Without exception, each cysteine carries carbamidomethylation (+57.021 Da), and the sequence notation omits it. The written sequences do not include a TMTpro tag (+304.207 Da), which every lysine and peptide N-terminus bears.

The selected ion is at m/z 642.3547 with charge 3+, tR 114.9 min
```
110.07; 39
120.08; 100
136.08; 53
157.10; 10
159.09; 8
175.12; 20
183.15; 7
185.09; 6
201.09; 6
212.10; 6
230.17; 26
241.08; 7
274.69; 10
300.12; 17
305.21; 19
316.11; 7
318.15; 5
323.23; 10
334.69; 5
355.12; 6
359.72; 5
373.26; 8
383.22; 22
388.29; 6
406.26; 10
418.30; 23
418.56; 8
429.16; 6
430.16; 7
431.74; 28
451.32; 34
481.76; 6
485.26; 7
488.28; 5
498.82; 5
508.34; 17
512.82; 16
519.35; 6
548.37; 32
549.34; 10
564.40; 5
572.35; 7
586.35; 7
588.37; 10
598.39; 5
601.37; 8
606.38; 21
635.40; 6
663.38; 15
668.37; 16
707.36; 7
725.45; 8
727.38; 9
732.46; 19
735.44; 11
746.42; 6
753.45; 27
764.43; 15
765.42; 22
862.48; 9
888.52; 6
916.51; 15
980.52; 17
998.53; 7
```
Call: TLSFYFPPCGK - secure, 99%
Mods: only the fixed ones
Monoisotopic mass: 1924.0414 Da
Matched intensity: 49%
Backbone bonds with an ion: 10 of 10
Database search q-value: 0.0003
Observed mass: 1924.042 Da
Peak assignments:
- 120.08: Imm-F
- 136.08: Imm-Y
- 451.32: y1+
- 431.74: y5++
- 753.45: b4+
- 383.22: y4++
- 765.42: y4+
- 606.38: b3+
- 305.21: intact tag
- 508.34: y2+
- 668.37: y3+
- 916.51: b5+
- 735.44: b4-H2O+
- 406.26: b1+
- 588.37: b3-H2O+
- 862.48: y5+
- 725.45: a4+
- 888.52: a5+
- 519.35: b2+
- 334.69: y3++

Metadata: organism=Homo sapiens. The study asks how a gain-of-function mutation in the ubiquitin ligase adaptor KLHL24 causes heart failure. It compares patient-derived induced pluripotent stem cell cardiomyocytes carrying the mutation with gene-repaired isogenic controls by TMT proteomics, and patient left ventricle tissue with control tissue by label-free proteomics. enzyme=trypsin. MS2 spectra: HCD, acquired on Orbitrap Exploris 480.